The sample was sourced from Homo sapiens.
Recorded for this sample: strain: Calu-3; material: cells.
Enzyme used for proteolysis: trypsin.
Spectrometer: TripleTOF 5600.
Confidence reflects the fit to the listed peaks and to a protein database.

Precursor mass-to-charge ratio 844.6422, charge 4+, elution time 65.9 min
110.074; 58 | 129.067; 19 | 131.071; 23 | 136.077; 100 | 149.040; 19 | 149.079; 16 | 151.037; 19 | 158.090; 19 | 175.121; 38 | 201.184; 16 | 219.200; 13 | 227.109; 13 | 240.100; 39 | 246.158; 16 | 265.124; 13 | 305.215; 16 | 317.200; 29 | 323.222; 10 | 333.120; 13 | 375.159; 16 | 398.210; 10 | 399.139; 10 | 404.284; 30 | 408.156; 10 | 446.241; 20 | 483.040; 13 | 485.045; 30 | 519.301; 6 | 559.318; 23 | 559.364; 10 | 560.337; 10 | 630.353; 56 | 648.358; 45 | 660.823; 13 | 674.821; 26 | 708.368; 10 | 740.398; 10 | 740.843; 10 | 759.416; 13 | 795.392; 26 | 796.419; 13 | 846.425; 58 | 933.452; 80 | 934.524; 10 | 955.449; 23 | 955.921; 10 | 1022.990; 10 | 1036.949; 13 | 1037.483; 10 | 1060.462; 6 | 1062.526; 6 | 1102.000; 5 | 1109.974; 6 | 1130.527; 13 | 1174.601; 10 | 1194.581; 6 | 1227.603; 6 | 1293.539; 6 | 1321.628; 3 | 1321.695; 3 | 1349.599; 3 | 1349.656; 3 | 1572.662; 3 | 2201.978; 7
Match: (itraq8)-VDEFPLC(mmts)GHMVSDEYEQLSSEALEAAR
Confidence: 99%
Monoisotopic mass: 3374.5412 Da; Mass error: -0.4 ppm; Intensity explained: 52%; Cleavages seen: 13 of 26; Protein's organism: Homo sapiens; Residues the ladder does not order: F4-H9, M10-Y15, Q17-L18, S20-E21, E24-A25
Marked peaks: y1 = 175.121, y2 = 246.158, y4 = 446.241, y5 = 559.318, y6 = 630.353, y8 = 846.425, y9 = 933.452, y11 = 1174.601, b1 = 404.284, b2 = 519.301, b3 = 648.358, b9(2+) = 674.821, b15(2+) = 1036.949, b16 = 2201.978, y1-17 = 158.090, imm. H = 110.074, imm. Y = 136.077, cleaved tag = 305.215